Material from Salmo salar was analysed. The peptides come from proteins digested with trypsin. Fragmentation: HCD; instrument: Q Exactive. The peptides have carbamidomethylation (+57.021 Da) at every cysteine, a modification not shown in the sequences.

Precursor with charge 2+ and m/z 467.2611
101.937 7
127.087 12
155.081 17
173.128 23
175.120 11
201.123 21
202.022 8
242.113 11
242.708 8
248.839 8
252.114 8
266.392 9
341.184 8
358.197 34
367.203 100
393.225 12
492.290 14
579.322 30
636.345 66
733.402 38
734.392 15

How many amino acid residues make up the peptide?
It has 9 residues.

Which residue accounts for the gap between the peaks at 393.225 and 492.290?
Observed difference: 99.065. Matching residue: valine (V). Residue mass: 99.068.

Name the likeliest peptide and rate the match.
1) LSPGSVAFR, probability 0.99

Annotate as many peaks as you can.
367.203: y7^2+, 636.345: y6, 733.402: y7, 358.197: y7-18^2+, 579.322: y5, 173.128: a2, 201.123: b2, 155.081: internal-PG, 492.290: y4, 127.087: internal-PG-28, 393.225: y3, 242.113: internal-SPG, 175.120: y1, 341.184: internal-PGSV

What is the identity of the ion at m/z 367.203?
The peak at m/z 367.203 belongs to y7^2+, i.e. the last 7 residues (PGSVAFR), charge 2+.

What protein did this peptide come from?
Complement factor H (cfhl5, A0ABM3CBB4), residues 393 to 401.

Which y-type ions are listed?
y1, y3, y4, y5, y6 and y7.